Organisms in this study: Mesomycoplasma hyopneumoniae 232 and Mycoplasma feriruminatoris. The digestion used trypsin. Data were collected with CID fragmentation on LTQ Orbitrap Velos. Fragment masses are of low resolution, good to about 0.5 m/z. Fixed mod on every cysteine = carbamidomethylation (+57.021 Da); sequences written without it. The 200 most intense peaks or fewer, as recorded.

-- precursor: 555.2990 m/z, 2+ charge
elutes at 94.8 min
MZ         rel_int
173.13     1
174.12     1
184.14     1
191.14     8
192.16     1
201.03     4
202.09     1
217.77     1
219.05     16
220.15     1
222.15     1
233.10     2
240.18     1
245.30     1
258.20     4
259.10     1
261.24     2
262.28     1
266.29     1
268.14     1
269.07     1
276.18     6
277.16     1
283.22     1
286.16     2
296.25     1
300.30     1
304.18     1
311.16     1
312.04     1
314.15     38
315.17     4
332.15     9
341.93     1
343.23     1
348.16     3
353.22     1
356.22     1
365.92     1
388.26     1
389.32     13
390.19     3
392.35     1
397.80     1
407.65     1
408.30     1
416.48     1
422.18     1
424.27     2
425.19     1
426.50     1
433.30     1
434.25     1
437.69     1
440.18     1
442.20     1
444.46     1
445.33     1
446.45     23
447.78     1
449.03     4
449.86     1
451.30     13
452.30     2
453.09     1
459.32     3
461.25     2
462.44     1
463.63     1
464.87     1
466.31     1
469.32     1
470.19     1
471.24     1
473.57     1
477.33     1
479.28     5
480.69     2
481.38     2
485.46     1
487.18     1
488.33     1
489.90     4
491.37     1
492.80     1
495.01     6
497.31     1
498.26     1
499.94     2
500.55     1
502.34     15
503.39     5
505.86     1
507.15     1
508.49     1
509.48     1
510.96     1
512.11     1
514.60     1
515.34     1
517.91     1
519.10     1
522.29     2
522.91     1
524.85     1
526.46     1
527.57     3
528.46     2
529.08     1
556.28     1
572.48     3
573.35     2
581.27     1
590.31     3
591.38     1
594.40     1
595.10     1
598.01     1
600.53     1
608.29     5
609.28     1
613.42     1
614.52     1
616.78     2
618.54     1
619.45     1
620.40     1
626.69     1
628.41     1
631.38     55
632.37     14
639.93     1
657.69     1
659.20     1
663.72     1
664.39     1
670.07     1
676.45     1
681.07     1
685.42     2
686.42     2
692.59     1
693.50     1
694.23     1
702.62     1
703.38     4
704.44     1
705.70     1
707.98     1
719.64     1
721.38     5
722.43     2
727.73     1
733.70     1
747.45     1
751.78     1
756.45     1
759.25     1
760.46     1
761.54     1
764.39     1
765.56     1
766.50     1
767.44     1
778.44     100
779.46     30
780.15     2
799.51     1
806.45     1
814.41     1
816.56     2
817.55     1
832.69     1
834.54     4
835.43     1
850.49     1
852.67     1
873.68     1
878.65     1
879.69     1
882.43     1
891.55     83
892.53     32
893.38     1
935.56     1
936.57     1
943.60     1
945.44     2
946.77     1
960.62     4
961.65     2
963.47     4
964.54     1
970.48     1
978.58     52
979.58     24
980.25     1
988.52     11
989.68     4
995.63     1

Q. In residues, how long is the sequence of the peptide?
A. It contains 9 residues.

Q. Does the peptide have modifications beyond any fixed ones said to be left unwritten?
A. No, there is none to report.

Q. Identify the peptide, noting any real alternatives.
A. MSLFEIIEK (firm, 99%)

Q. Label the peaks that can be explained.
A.
  778.44 y6
  891.55 y7
  631.38 y5
  978.58 y8
  314.15 b3-H2O
  892.53 y7 isotope
  779.46 y6 isotope
  979.58 y8 isotope
  446.45 y7++
  219.05 b2
  502.34 y4
  632.37 y5 isotope
  389.32 y3
  451.30 a4
  332.15 b3
  191.14 a2
  276.18 y2
  479.28 b4
  608.29 b5
  503.39 y4 isotope
  721.38 b6
  834.54 b7
  201.03 b2-H2O
  258.20 y2-H2O
  703.38 b6-H2O
  960.62 y8-H2O
  963.47 b8
  489.90 y8++
  590.31 b5-H2O
  390.19 y3 isotope
  945.44 b8-H2O
  816.56 b7-H2O
  722.43 b6 isotope
  461.25 b4-H2O
  961.65 y8-H2O isotope
  835.43 b7 isotope
  591.38 b5-H2O isotope
  964.54 b8 isotope
  609.28 b5 isotope
  817.55 b7-H2O isotope
  704.44 b6-H2O isotope
  462.44 b4-H2O isotope

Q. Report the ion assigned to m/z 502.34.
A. Peak at m/z 502.34, assigned y4: the last 4 residues (IIEK), charge 1+.